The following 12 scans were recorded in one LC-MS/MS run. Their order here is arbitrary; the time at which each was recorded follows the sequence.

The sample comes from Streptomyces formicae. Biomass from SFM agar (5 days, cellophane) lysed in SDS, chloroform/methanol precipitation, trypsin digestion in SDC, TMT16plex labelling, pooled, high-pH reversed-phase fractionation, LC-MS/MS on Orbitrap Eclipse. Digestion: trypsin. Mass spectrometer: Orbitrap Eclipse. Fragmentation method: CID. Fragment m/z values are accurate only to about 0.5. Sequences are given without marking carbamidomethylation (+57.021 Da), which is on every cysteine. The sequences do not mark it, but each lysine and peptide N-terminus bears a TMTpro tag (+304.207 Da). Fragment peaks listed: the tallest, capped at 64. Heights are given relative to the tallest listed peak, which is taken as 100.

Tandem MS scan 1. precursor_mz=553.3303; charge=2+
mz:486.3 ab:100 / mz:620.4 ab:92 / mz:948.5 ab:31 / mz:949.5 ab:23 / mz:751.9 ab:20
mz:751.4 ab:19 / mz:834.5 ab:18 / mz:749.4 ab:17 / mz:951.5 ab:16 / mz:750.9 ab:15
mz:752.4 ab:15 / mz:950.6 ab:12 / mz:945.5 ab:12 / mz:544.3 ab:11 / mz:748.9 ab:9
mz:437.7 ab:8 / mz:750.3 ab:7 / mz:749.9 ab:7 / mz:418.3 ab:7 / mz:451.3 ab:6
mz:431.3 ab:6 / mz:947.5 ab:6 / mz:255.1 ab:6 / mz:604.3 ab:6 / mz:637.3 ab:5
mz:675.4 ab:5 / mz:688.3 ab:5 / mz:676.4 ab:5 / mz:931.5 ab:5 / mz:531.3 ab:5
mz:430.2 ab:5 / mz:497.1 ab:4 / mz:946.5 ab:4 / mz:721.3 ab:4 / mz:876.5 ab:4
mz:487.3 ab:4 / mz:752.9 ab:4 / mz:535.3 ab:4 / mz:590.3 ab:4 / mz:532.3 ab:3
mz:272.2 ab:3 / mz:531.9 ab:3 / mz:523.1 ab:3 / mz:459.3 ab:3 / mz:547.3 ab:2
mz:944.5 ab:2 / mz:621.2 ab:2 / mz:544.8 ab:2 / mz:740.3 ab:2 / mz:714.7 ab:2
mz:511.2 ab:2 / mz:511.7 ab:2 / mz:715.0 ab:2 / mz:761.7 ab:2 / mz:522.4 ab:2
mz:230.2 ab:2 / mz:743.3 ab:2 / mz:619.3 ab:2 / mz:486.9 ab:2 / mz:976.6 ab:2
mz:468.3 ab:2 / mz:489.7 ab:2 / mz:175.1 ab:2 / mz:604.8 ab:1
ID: LSDTLPR
ID confidence: fairly confident, 95%
Alternative assignments: none found
Peaks accounted for:
- y1, 175.1
- y2-NH3, 255.1
- y2, 272.2
- b1, 418.3
- y4, 486.3
- parent-H2O++, 544.3
- b3, 620.4
- b3 M+1, 621.2
- y6, 688.3
- b4, 721.3
- b5, 834.5
- b6, 931.5
Retention time: 58.5 min

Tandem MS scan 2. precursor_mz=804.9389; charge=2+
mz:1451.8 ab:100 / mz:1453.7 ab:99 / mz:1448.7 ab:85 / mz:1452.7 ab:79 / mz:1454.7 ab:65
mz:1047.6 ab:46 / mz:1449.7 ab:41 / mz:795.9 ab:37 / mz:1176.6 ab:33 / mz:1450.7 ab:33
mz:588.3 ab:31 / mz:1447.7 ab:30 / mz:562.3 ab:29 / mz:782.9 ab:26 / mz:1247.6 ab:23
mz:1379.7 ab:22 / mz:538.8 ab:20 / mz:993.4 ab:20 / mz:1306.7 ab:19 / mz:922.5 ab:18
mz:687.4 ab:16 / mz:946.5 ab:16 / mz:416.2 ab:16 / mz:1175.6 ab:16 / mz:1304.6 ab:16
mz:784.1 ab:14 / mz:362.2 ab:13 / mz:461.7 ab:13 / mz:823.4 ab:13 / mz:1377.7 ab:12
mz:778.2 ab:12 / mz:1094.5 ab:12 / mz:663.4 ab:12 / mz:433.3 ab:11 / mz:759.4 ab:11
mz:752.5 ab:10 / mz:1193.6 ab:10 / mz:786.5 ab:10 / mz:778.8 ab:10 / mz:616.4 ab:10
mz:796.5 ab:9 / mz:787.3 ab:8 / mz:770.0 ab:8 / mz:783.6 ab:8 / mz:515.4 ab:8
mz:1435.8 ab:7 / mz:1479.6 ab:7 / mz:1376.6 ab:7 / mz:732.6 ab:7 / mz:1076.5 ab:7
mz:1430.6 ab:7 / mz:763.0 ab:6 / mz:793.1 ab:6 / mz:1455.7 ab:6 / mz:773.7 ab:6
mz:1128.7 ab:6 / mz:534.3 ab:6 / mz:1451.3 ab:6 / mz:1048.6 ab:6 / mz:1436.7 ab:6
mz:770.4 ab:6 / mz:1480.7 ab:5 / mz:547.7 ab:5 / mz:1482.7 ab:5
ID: GAETCVATVIAGR
ID confidence: confident, 99%
Alternative assignments: none found
Peaks accounted for:
- b1, 362.2
- y4, 416.2
- b2, 433.3
- y5, 515.4
- a3, 534.3
- b3, 562.3
- y6, 616.4
- b4, 663.4
- y7, 687.4
- y8, 786.5
- parent-H2O++, 795.9
- b5, 823.4
- b6, 922.5
- y9, 946.5
- b7, 993.4
- y10, 1047.6
- y10 M+1, 1048.6
- b8-H2O, 1076.5
- b8, 1094.5
- b9-H2O, 1175.6
- y11, 1176.6
- b9, 1193.6
- y12, 1247.6
- b10, 1306.7
- b11, 1377.7
Retention time: 64.3 min

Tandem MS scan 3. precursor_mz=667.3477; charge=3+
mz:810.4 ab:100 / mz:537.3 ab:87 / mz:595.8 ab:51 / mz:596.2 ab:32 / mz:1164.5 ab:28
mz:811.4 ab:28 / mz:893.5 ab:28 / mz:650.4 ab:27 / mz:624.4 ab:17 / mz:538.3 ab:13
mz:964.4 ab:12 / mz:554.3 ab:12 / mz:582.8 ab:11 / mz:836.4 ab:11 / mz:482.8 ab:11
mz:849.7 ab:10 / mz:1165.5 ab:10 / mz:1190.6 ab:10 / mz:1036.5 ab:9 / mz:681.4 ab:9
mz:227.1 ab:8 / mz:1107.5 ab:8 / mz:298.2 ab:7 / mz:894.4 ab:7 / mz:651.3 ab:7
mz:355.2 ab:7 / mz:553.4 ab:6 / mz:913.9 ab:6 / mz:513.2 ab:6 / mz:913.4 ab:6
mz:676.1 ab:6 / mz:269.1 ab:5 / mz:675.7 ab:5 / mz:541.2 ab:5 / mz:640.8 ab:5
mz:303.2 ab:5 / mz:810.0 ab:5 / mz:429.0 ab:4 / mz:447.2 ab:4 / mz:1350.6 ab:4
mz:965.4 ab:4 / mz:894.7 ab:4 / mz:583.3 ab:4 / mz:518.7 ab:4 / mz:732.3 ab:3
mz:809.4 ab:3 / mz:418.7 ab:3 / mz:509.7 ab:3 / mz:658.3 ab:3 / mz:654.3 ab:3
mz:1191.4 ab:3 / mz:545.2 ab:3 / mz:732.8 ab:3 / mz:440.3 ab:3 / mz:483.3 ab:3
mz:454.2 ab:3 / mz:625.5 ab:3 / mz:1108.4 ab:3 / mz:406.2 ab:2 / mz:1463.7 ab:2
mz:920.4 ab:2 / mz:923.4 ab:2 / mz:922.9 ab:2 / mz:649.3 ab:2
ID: TFAGEPEAGWLPHQR
ID confidence: confident, 99%
Alternative assignments: none found
Peaks accounted for:
- y4++, 269.1
- y2, 303.2
- b1, 406.2
- y3, 440.3
- y7++, 447.2
- y8++, 482.8
- b7++, 518.7
- y4, 537.3
- y4 M+1, 538.3
- b8-H2O++, 545.2
- b2, 553.4
- b8++, 554.3
- b9++, 582.8
- y10++, 595.8
- b3, 624.4
- b3 M+1, 625.5
- y5, 650.4
- b10++, 675.7
- b4, 681.4
- b11++, 732.3
- b5, 810.4
- b5 M+1, 811.4
- y6, 836.4
- b13++, 849.7
- y7, 893.5
- y7 M+1, 894.4
- b14++, 913.4
- y8, 964.4
- y8 M+1, 965.4
- b7, 1036.5
- b8, 1107.5
- b8 M+1, 1108.4
- b9, 1164.5
- b9 M+1, 1165.5
- y10, 1190.6
- y10 M+1, 1191.4
- b10, 1350.6
- b11, 1463.7
Retention time: 69.8 min

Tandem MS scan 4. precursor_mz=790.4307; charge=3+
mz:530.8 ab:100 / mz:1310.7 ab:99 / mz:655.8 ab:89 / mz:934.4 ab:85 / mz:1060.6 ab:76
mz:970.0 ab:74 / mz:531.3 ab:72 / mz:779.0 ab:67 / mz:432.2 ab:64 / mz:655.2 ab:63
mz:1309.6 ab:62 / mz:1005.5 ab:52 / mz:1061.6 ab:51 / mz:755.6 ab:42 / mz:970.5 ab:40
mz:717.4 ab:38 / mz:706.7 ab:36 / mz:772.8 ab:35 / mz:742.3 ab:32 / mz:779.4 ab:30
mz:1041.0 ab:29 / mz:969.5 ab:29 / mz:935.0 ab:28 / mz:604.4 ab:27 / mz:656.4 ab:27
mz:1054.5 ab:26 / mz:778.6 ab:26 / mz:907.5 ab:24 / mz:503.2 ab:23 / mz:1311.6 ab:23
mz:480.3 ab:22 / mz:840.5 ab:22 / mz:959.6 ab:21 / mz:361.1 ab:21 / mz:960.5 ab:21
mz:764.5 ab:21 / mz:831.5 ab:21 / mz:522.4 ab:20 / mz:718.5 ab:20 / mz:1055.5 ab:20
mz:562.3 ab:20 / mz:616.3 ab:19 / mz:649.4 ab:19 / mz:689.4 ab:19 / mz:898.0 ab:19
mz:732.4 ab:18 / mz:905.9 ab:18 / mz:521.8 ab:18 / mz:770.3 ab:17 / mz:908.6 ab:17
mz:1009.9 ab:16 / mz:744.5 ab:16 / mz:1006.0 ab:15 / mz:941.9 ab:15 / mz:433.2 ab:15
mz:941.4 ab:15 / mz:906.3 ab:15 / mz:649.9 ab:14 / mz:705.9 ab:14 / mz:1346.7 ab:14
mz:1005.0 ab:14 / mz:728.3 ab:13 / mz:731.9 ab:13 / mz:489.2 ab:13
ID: VTVLNQTPSAFYQLAAADR
ID confidence: confident, 99%
Alternative assignments: none found
Peaks accounted for:
- y3, 361.1
- y4, 432.2
- y4 M+1, 433.2
- y5, 503.2
- b3, 604.4
- y6, 616.3
- b10-H2O++, 649.4
- y12++, 655.8
- y13++, 705.9
- b4, 717.4
- b4 M+1, 718.5
- b11++, 732.4
- y7, 744.5
- y14++, 770.3
- b5, 831.5
- y8, 907.5
- y8 M+1, 908.6
- b14++, 934.4
- b6, 959.6
- b15++, 970.0
- b16++, 1005.5
- b17++, 1041.0
- y9, 1054.5
- y9 M+1, 1055.5
- b7, 1060.6
- b7 M+1, 1061.6
- y12, 1309.6
Retention time: 89.3 min

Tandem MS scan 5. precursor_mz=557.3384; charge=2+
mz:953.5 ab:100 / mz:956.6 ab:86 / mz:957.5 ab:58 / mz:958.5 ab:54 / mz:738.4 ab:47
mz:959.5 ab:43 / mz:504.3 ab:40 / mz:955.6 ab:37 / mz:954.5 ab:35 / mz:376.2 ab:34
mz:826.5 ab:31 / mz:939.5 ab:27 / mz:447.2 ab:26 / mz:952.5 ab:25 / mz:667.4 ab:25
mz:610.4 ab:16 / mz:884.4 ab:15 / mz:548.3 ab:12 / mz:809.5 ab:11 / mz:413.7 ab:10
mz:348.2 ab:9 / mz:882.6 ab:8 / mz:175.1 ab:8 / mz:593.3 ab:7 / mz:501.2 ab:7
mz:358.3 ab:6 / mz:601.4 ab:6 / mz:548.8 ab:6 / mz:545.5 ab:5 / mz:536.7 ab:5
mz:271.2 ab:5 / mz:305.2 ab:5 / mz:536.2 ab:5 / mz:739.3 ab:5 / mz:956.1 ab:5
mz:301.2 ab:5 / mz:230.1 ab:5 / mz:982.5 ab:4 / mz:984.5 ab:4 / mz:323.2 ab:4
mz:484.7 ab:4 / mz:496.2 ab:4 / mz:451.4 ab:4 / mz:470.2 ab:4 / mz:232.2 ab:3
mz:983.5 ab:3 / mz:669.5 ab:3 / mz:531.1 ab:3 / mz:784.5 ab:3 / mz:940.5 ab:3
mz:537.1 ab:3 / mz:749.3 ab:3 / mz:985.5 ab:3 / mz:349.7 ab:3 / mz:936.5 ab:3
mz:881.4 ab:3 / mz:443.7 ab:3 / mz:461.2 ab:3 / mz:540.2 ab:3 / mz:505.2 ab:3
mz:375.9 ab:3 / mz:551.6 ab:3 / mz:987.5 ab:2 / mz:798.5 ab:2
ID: AAGPPQIR
ID confidence: confident, 99%
Alternative assignments: none found
Peaks accounted for:
- y1, 175.1
- y2-NH3, 271.2
- a1, 348.2
- b1, 376.2
- b2, 447.2
- y4-NH3, 496.2
- b3, 504.3
- b3 M+1, 505.2
- parent-H2O++, 548.3
- y5-NH3, 593.3
- b4, 601.4
- y5, 610.4
- y6, 667.4
- y7, 738.4
- y7 M+1, 739.3
- a6, 798.5
- b6-NH3, 809.5
- b6, 826.5
- b7, 939.5
- b7 M+1, 940.5
Retention time: 46.2 min

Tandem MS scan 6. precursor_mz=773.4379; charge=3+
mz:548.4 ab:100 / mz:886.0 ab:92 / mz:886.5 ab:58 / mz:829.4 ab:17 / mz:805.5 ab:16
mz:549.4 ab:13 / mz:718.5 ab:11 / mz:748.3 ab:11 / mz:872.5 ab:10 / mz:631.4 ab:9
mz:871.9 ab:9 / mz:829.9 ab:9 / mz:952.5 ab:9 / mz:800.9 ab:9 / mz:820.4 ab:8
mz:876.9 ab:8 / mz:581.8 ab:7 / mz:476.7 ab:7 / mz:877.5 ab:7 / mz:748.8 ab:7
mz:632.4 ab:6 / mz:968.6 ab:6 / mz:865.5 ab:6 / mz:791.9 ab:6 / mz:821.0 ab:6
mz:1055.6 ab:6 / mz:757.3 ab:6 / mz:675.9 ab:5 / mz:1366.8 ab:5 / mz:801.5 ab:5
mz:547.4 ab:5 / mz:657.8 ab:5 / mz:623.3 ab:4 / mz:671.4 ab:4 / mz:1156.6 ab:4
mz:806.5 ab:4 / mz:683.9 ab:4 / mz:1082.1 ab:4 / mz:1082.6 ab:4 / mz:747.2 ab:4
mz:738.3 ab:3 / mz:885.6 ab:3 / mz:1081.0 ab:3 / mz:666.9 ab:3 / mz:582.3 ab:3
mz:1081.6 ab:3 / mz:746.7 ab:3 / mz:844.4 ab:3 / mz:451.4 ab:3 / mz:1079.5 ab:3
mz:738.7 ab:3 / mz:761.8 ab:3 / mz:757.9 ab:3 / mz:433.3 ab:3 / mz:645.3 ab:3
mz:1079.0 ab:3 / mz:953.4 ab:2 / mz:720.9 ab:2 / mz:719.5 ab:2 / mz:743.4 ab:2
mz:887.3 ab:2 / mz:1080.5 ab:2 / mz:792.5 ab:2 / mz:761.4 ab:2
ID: GPTAPHSPLTSYSGIPK
ID confidence: confident, 99%
Alternative assignments: none found
Peaks accounted for:
- y1, 451.4
- b7++, 476.7
- y2, 548.4
- y2 M+1, 549.4
- b9++, 581.8
- b4, 631.4
- y10++, 683.9
- y4, 718.5
- y4 M+1, 719.5
- b12-H2O++, 748.3
- b13++, 800.9
- y5, 805.5
- y5 M+1, 806.5
- b14-H2O++, 820.4
- b14++, 829.4
- b6, 865.5
- b15++, 886.0
- b7, 952.5
- b7 M+1, 953.4
- y6, 968.6
- y7, 1055.6
- y8, 1156.6
- y10, 1366.8
Retention time: 65.6 min

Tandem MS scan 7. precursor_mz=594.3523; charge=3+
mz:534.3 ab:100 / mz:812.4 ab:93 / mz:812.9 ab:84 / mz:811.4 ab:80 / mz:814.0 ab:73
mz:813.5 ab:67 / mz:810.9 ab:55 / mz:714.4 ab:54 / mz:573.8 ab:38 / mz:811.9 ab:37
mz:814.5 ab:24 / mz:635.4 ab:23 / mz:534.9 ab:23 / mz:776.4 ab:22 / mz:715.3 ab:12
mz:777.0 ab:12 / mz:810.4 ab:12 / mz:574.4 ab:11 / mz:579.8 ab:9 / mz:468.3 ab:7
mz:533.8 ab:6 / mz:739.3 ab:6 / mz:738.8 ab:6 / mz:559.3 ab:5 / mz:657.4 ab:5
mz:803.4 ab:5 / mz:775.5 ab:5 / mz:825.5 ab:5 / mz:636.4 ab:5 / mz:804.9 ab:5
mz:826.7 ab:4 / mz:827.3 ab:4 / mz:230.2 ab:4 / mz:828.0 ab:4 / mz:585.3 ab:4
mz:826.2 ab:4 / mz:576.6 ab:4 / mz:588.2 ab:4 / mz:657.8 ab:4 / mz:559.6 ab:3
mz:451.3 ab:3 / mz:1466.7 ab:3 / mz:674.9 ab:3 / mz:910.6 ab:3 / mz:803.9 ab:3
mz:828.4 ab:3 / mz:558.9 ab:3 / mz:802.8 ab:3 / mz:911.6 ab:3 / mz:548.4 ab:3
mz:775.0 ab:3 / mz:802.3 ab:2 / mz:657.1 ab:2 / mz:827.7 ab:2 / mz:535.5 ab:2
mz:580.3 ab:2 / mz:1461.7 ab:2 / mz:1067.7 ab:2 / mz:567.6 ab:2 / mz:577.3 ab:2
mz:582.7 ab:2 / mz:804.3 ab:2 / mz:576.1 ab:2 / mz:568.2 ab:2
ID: YMDKPSK
ID confidence: fairly confident, 95%
Alternative assignments: none found
Peaks accounted for:
- y1, 451.3
- b1, 468.3
- y4++, 534.3
- b4++, 573.8
- y3, 635.4
- y3 M+1, 636.4
- b3, 714.4
- b3 M+1, 715.3
- y4, 1067.7
Retention time: 53.8 min

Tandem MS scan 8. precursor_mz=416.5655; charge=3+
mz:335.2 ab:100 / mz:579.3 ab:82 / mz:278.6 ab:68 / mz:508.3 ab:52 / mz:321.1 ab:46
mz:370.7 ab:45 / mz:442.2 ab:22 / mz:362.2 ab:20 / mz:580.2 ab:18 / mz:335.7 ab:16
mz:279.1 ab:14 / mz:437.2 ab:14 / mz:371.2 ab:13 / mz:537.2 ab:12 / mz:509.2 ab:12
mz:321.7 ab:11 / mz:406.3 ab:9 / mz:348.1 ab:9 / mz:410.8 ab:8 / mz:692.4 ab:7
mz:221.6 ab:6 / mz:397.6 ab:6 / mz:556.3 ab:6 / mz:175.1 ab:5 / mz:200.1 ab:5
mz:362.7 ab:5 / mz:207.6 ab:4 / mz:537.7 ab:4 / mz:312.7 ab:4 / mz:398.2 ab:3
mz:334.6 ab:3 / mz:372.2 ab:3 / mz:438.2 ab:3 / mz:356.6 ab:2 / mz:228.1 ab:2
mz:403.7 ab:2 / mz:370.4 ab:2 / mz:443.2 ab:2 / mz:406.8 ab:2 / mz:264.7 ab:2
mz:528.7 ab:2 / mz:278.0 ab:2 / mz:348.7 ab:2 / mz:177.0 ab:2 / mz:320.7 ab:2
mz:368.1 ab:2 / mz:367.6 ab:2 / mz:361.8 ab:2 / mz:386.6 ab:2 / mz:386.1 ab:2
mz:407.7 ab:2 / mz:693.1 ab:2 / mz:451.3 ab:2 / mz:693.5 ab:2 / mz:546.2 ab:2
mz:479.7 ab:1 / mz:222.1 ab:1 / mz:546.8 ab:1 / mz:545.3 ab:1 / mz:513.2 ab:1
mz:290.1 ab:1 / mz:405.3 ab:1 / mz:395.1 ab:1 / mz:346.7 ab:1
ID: HNLAAFDR
ID confidence: confident, 99%
Alternative assignments: none found
Peaks accounted for:
- y1, 175.1
- b2++, 278.6
- b3++, 335.2
- b4++, 370.7
- y7++, 403.7
- b5++, 406.3
- parent-H2O+++, 410.8
- y3, 437.2
- y3 M+1, 438.2
- b1, 442.2
- b1 M+1, 443.2
- y4, 508.3
- y4 M+1, 509.2
- b7++, 537.2
- b2, 556.3
- y5, 579.3
- y5 M+1, 580.2
- y6, 692.4
Retention time: 49.2 min

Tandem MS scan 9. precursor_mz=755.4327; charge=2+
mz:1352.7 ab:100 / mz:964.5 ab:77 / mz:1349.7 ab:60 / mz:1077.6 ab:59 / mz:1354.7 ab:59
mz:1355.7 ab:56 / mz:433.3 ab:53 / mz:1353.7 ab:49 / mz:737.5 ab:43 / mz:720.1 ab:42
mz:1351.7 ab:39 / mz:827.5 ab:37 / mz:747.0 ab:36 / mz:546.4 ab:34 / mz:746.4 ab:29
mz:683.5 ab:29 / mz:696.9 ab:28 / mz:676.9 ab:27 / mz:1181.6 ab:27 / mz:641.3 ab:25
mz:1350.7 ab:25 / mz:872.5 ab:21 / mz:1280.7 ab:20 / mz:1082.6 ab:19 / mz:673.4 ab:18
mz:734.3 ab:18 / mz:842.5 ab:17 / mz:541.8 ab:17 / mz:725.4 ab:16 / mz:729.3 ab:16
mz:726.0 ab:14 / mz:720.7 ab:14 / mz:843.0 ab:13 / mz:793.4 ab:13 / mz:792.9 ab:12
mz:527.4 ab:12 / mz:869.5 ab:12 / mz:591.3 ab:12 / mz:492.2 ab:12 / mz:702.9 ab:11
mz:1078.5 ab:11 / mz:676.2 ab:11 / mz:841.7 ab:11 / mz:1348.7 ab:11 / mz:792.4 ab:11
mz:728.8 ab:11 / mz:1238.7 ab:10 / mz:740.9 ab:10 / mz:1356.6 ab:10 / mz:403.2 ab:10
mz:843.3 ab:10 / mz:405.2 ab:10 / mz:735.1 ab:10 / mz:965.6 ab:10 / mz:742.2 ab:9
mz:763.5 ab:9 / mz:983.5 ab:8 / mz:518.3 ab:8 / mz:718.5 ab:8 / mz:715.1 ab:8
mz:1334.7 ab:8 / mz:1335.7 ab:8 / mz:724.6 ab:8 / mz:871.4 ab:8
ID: QIHWNVVGPR
ID confidence: confident, 99%
Alternative assignments: none found
Peaks accounted for:
- a1, 405.2
- b1, 433.3
- a2, 518.3
- y5, 527.4
- b2, 546.4
- y6, 641.3
- b3, 683.5
- parent-H2O++, 746.4
- y7, 827.5
- b4, 869.5
- y8, 964.5
- y8 M+1, 965.6
- b5, 983.5
- y9, 1077.6
- y9 M+1, 1078.5
- b6, 1082.6
- b7, 1181.6
- b8, 1238.7
- b9, 1335.7
Retention time: 64.0 min

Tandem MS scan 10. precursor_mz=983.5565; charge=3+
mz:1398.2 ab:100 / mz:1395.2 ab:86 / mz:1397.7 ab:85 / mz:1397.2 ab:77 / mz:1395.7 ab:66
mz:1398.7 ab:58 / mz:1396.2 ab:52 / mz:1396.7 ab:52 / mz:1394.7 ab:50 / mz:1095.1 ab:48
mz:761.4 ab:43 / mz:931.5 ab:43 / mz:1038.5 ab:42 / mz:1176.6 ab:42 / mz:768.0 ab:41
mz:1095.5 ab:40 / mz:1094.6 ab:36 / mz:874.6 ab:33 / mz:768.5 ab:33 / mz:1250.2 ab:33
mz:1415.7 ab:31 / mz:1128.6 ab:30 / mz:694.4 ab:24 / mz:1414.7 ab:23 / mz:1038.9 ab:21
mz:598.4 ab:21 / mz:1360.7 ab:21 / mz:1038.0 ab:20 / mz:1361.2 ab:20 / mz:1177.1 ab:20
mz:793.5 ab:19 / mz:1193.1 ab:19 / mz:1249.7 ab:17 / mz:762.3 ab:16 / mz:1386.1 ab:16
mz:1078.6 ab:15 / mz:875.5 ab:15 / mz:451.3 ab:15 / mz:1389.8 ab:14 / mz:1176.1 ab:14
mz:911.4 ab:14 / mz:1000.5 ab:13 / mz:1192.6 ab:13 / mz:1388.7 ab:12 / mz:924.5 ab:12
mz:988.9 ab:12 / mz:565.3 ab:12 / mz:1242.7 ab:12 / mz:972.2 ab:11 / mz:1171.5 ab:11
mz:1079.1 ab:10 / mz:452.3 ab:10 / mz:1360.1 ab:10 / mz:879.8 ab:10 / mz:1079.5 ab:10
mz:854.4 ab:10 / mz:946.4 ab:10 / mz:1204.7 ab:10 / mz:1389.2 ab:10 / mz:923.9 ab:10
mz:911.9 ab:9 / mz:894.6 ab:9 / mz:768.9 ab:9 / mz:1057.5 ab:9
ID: FLEVTYANGDKEVLYFK
ID confidence: confident, 99%
Alternative assignments: none found
Peaks accounted for:
- y1, 451.3
- b2, 565.3
- y2, 598.4
- b3, 694.4
- y3, 761.4
- y3 M+1, 762.3
- y7++, 768.0
- b4, 793.5
- y4, 874.6
- y4 M+1, 875.5
- b5, 894.6
- b11++, 924.5
- y11++, 946.4
- b13++, 1038.5
- b6, 1057.5
- y13++, 1078.6
- b14++, 1095.1
- b7, 1128.6
- b15++, 1176.6
- y15++, 1192.6
- b8, 1242.7
- b16++, 1250.2
- b10, 1414.7
Retention time: 92.4 min

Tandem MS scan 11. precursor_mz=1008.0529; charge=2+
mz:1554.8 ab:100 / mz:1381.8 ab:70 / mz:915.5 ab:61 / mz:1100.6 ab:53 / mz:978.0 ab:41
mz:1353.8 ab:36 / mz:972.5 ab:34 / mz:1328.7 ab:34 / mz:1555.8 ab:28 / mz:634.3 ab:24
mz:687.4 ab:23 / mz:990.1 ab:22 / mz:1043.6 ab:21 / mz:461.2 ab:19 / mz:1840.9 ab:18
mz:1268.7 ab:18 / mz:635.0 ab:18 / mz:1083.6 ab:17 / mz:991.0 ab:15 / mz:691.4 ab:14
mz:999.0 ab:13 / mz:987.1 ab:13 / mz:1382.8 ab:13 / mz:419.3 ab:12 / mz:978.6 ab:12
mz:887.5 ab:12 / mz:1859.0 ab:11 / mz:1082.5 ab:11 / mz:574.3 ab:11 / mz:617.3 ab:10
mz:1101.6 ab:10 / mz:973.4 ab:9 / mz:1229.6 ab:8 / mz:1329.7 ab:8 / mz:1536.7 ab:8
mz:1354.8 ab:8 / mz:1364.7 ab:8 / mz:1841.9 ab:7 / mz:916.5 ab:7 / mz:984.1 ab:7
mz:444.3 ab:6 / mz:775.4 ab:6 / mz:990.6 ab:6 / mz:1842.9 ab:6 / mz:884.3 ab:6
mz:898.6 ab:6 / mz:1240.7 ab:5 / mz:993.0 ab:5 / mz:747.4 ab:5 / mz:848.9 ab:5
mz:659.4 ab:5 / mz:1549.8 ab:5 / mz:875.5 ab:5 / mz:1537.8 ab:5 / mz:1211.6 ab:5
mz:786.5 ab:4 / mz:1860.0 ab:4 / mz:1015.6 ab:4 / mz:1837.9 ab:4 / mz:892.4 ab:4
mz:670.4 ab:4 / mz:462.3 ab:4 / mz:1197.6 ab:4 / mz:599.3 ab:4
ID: RPEVEQPGAIPAFSGR
ID confidence: confident, 99%
Alternative assignments: none found
Peaks accounted for:
- b1, 461.2
- b1 M+1, 462.3
- b8++, 599.3
- y6-NH3, 617.3
- y6, 634.3
- b9++, 635.0
- a3, 659.4
- b3-NH3, 670.4
- b3, 687.4
- b10++, 691.4
- y7, 747.4
- b12++, 775.4
- b4, 786.5
- b13++, 848.9
- y9, 875.5
- a5, 887.5
- b14++, 892.4
- b5-NH3, 898.6
- b5, 915.5
- b5 M+1, 916.5
- y10, 972.5
- y10 M+1, 973.4
- parent-H2O++, 999.0
- a6, 1015.6
- b6, 1043.6
- y11-H2O, 1082.5
- y11-NH3, 1083.6
- y11, 1100.6
- y11 M+1, 1101.6
- b8, 1197.6
- y12-H2O, 1211.6
- y12, 1229.6
- a9, 1240.7
- b9, 1268.7
- y13, 1328.7
- y13 M+1, 1329.7
- a10, 1353.8
- b10-NH3, 1364.7
- b10, 1381.8
- b10 M+1, 1382.8
- y15-H2O, 1536.7
- b12, 1549.8
- y15, 1554.8
- y15 M+1, 1555.8
- b15, 1840.9
- b15 M+1, 1841.9
Retention time: 61.0 min

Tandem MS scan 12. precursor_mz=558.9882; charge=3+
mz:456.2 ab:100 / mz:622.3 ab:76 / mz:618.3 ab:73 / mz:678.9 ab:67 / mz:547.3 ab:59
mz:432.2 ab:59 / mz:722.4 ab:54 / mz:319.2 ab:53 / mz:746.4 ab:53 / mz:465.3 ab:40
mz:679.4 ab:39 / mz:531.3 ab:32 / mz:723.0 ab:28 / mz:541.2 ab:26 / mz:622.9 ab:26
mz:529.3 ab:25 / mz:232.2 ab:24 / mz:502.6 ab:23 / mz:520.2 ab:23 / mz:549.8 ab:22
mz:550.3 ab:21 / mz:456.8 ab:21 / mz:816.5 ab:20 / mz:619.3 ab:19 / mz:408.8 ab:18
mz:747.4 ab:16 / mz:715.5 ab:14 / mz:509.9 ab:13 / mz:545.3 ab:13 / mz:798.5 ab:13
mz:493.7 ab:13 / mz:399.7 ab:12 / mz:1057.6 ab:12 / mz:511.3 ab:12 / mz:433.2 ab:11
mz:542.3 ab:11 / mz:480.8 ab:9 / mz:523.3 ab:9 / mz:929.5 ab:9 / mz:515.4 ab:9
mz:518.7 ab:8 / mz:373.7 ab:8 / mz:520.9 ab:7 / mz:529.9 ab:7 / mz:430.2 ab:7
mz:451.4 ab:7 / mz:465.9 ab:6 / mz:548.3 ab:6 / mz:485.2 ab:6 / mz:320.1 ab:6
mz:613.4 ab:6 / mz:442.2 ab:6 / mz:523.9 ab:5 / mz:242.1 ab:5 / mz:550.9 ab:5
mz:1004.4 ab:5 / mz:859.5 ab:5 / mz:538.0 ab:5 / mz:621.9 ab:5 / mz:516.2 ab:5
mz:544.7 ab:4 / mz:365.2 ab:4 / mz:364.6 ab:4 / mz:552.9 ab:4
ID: EIPATLQWISGR
ID confidence: confident, 99%
Alternative assignments: none found
Peaks accounted for:
- y2, 232.2
- y3, 319.2
- y6-H2O++, 364.6
- y6++, 373.7
- b5++, 408.8
- y7++, 430.2
- y4, 432.2
- y4 M+1, 433.2
- b6-H2O++, 456.2
- b6++, 465.3
- y8++, 480.8
- b2-H2O or b7++, 529.3
- b2, 547.3
- b2 M+1, 548.3
- y5, 618.3
- y5 M+1, 619.3
- b8++, 622.3
- b9++, 678.9
- b4, 715.5
- b10++, 722.4
- y6, 746.4
- y6 M+1, 747.4
- b5-H2O, 798.5
- b5, 816.5
- y7, 859.5
- b6, 929.5
- b7, 1057.6
Retention time: 90.4 min